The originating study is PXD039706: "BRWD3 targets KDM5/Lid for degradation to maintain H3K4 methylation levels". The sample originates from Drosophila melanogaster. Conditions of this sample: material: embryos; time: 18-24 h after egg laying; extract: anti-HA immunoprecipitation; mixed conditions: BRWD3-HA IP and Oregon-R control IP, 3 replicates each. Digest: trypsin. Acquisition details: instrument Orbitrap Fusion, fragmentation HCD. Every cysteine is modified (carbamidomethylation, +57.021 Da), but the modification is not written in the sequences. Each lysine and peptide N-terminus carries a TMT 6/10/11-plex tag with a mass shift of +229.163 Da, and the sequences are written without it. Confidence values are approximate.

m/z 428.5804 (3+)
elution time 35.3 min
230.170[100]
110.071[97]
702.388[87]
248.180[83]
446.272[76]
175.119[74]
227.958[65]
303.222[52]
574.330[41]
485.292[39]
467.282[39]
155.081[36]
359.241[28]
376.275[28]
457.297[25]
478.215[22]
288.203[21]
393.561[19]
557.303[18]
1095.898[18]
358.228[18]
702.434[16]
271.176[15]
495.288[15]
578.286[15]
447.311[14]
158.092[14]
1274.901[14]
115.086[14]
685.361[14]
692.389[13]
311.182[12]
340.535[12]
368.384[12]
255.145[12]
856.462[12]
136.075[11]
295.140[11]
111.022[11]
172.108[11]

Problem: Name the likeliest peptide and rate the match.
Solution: TPGPGAQSALR
Posterior probability: 0.99

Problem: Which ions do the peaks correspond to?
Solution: 175.119: y1; 288.203: y2; 359.241: y3; 446.272: y4; 574.330: y5; 702.388: y7; 856.462: y9; 485.292: b3; 158.092: y1-NH3; 271.176: y2-NH3; 557.303: y5-NH3; 685.361: y7-NH3; 467.282: b3-H2O; 692.389: b6-H2O; 303.222: a1; 457.297: a3; 155.081: internal PG; 230.170: intact tag

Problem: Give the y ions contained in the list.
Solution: y1, y2, y3, y4, y5, y7 and y9.

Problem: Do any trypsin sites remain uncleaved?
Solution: None present.

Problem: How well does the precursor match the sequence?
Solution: theoretical_mz=428.5805; error=-0.2 ppm.